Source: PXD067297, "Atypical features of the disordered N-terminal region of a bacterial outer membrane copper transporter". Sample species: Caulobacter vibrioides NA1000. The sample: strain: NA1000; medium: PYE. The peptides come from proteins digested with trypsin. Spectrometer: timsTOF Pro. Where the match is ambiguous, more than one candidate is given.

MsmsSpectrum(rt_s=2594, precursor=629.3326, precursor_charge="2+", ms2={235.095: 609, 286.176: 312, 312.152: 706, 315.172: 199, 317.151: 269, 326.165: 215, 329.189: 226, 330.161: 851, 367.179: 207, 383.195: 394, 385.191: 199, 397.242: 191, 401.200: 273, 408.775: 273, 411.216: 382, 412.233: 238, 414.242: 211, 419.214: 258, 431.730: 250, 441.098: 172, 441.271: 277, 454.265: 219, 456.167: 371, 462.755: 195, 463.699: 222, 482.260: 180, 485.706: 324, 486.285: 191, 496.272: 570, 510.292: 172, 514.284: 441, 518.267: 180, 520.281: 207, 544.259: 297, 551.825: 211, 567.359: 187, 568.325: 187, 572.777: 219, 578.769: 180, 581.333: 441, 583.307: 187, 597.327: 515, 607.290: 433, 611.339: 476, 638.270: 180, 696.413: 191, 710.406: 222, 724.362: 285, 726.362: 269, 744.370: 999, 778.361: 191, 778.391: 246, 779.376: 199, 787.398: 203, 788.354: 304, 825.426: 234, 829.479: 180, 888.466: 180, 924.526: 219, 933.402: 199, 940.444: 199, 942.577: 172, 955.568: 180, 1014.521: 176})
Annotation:
235.10  y2
744.37  y7
330.16  b3
514.28  b5
611.34  b6
710.41  b7
825.43  b8
726.36  y7-H2O
312.15  b3-H2O
496.27  b5-H2O
286.18  internal TLA
401.20  internal DTLA
510.29  internal PVDVV
First choice: LDTLAPVDVVSE
Assignment confidence: high, 95%
Runners-up: nothing close
Share of listed intensity explained: 33%
Bond coverage: 6 of 11
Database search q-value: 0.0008
Neutral mass: 1256.651 Da
Termini: one end was not made by the enzyme